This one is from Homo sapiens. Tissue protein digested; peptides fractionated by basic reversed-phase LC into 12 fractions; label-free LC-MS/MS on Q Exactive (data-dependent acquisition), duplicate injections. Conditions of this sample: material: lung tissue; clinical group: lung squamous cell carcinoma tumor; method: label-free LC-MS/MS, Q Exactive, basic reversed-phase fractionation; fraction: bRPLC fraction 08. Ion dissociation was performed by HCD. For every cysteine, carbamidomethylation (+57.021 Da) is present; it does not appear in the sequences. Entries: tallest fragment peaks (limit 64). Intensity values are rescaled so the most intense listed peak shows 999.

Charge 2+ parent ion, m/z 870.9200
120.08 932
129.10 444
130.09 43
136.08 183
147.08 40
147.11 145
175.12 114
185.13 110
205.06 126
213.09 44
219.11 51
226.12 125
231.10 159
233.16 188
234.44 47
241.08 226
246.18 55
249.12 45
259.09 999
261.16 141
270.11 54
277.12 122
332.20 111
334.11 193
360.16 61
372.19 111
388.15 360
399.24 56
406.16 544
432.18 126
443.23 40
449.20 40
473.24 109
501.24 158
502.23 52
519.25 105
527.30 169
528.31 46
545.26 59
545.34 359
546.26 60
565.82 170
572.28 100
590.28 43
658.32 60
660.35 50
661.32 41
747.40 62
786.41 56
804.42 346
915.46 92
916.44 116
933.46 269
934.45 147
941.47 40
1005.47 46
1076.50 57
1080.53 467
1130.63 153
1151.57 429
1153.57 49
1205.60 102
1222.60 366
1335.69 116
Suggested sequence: EEFLAAFEGSDGNKVK (90%)
PTMs: none; Chemical formula: C77H117N19O27; Intensity explained: 75%; Cleavages seen: 11 of 15; Protein: U2 snRNP-associated SURP motif-containing protein (U2SURP, O15042); Position in protein: 118-133; Residues whose order the peaks leave open: S10-D11, G12-K14
Assignments: 120.08: imm(F), 129.10: y1-18, 130.09: y1-17, 147.11: y1, 185.13: internal LA, 219.11: internal AF, 231.10: a2, 233.16: internal FL-28, 241.08: b2-18, 246.18: y2, 249.12: internal EF-28, 259.09: b2, 261.16: internal FL, 277.12: internal EF, 332.20: internal FLA, 388.15: b3-18, 399.24: internal GNKV, 406.16: b3, 501.24: b4-18, 519.25: b4, 528.31: y5-17, 545.34: y5, 572.28: b5-18, 590.28: b5, 661.32: b6, 747.40: y7, 786.41: y8-18, 804.42: y8, 915.46: y9-18, 916.44: y9-17, 933.46: y9, 1080.53: y10, 1151.57: y11, 1222.60: y12, 1335.69: y13